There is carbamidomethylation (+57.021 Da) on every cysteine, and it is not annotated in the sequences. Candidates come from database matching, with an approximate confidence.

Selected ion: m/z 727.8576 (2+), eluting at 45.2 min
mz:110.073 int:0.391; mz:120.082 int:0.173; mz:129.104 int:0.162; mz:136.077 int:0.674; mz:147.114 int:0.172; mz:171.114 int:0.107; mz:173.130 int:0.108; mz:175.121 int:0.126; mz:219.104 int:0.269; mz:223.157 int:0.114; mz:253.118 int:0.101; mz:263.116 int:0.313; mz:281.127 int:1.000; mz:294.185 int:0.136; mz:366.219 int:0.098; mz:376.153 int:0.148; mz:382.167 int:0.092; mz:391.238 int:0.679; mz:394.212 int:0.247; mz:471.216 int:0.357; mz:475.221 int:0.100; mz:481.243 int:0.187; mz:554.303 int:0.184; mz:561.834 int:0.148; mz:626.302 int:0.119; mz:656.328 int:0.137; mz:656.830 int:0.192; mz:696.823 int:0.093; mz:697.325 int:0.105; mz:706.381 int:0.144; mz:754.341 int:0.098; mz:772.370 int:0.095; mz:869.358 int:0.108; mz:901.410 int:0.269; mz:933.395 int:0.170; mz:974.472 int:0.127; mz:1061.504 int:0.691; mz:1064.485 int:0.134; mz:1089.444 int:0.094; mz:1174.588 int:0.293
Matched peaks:
mz,ion
147.114,y1 +K
294.185,y2 +F
391.238,y3 +P
554.303,y4 +Y
974.472,y7 +YQE
1061.504,y8 +S
1174.588,y9 +I
656.328,y10++ +H
281.127,b2 +(ac)-TH
394.212,b3 +I
481.243,b4 +S
772.370,b6 +YQ
901.410,b7 +E
1064.485,b8 +Y
129.104,y1-H2O
263.116,b2-H2O
626.302,b5-H2O
366.219,a3
110.073,immonium H
120.082,immonium F
136.077,immonium Y
656.830,y10++ 13C
Match: (ac)-THISYQEYPFK, 0.99
PTMs: acetylation on the N-terminus
Mass error: +8.8 ppm
Explained intensity: 72%
Backbone bonds with an ion: 9 of 10
Protein's organism: Homo sapiens
Residues the ladder does not order: Y5-Q6

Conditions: Material from Homo sapiens was analysed. Proteolytic enzyme: trypsin. Fragmented by HCD.